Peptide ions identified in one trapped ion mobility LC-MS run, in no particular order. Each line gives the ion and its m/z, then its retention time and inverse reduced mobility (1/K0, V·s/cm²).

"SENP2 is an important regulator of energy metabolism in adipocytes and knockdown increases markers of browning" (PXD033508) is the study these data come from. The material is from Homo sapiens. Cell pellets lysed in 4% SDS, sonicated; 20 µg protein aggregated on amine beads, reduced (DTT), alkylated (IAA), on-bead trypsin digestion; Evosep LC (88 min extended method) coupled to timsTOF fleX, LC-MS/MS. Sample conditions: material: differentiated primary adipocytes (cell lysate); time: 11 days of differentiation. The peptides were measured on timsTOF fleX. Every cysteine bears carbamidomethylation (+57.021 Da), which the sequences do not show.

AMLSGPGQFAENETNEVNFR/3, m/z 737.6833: 44.3 min, 1/K0 0.925
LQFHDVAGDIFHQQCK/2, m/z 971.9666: 37.9 min, 1/K0 1.127
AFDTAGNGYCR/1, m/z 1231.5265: 8.2 min, 1/K0 1.504
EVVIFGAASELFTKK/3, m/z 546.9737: 59.6 min, 1/K0 0.870
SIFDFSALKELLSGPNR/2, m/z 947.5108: 79.8 min, 1/K0 1.195
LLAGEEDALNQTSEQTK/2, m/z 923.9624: 21.8 min, 1/K0 1.068
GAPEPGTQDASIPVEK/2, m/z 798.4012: 14.6 min, 1/K0 0.999
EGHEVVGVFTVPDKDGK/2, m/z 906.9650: 23.8 min, 1/K0 1.138
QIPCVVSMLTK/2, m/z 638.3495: 51.3 min, 1/K0 0.925
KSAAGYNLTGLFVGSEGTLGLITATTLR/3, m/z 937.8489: 79.3 min, 1/K0 1.197
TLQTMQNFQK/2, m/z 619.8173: 16.0 min, 1/K0 0.893
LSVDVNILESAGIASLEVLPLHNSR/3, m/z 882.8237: 79.5 min, 1/K0 1.123
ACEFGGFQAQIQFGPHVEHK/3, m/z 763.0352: 39.9 min, 1/K0 0.938
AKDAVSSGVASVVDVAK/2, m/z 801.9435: 28.5 min, 1/K0 1.041
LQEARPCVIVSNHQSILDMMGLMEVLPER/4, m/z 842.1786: 77.3 min, 1/K0 0.925
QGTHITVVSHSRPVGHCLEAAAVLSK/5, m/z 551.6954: 19.0 min, 1/K0 0.849
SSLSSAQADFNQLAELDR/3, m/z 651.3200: 54.4 min, 1/K0 0.849
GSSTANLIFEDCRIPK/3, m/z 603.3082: 35.9 min, 1/K0 0.811
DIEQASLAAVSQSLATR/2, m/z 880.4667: 57.8 min, 1/K0 1.164
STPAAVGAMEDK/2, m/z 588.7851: 8.8 min, 1/K0 0.872
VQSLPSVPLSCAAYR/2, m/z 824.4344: 38.2 min, 1/K0 1.022
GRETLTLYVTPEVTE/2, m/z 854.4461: 43.4 min, 1/K0 1.050
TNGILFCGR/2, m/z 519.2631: 26.3 min, 1/K0 0.825
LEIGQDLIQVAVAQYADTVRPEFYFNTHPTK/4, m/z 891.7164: 79.5 min, 1/K0 1.049
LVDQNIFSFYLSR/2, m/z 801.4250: 72.8 min, 1/K0 1.050
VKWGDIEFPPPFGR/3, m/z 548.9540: 64.0 min, 1/K0 0.778
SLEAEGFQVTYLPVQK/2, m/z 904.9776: 48.8 min, 1/K0 1.105
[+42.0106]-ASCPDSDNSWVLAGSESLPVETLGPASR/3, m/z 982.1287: 68.4 min, 1/K0 1.139
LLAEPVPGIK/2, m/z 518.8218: 28.9 min, 1/K0 0.852
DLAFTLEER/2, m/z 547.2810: 39.9 min, 1/K0 0.869
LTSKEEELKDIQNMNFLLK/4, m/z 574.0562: 50.3 min, 1/K0 0.799
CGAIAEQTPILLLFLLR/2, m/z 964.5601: 82.7 min, 1/K0 1.145
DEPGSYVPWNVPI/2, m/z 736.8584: 72.5 min, 1/K0 0.937
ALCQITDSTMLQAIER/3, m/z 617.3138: 54.5 min, 1/K0 0.866
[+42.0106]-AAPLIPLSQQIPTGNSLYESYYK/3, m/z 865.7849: 75.7 min, 1/K0 1.002
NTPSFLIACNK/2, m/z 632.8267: 31.0 min, 1/K0 0.915
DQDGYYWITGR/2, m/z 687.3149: 44.1 min, 1/K0 0.947
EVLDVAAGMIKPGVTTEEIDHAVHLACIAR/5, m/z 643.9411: 65.0 min, 1/K0 0.922
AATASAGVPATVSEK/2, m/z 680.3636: 12.5 min, 1/K0 0.943
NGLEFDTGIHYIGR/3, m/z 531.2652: 39.5 min, 1/K0 0.808
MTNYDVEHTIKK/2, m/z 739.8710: 7.3 min, 1/K0 0.989
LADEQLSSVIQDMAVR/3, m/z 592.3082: 61.8 min, 1/K0 0.821
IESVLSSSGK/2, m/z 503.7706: 8.3 min, 1/K0 0.811
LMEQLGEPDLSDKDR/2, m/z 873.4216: 24.6 min, 1/K0 1.052
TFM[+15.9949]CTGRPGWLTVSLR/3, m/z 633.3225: 44.8 min, 1/K0 0.845
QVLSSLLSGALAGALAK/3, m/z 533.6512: 78.9 min, 1/K0 0.856
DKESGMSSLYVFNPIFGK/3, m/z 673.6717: 64.7 min, 1/K0 0.851
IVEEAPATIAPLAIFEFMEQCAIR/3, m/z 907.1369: 81.0 min, 1/K0 1.136
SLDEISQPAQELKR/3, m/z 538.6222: 20.6 min, 1/K0 0.808
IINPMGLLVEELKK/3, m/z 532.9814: 78.1 min, 1/K0 0.833
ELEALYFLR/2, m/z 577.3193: 63.8 min, 1/K0 0.878
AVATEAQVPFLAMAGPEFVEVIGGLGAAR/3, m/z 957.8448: 80.8 min, 1/K0 1.151
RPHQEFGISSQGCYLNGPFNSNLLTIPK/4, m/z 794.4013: 54.6 min, 1/K0 0.829
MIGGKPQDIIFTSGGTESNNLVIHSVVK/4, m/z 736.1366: 45.6 min, 1/K0 0.991
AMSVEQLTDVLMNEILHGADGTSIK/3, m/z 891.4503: 80.5 min, 1/K0 1.091
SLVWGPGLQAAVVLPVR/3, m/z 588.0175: 69.5 min, 1/K0 0.841
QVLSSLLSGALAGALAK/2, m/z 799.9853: 79.0 min, 1/K0 1.142
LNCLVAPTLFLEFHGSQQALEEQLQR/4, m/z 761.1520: 78.1 min, 1/K0 0.968
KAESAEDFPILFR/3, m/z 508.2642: 47.8 min, 1/K0 0.792
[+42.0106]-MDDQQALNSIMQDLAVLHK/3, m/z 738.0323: 80.1 min, 1/K0 0.949
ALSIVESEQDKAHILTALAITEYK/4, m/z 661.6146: 57.6 min, 1/K0 0.881
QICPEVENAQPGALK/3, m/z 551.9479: 20.7 min, 1/K0 0.841
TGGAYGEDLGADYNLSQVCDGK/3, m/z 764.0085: 37.2 min, 1/K0 0.974
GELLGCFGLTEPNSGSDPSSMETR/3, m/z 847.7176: 51.6 min, 1/K0 0.940
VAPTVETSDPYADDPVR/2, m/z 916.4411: 24.5 min, 1/K0 1.084
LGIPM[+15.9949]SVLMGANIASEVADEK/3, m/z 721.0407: 71.5 min, 1/K0 0.952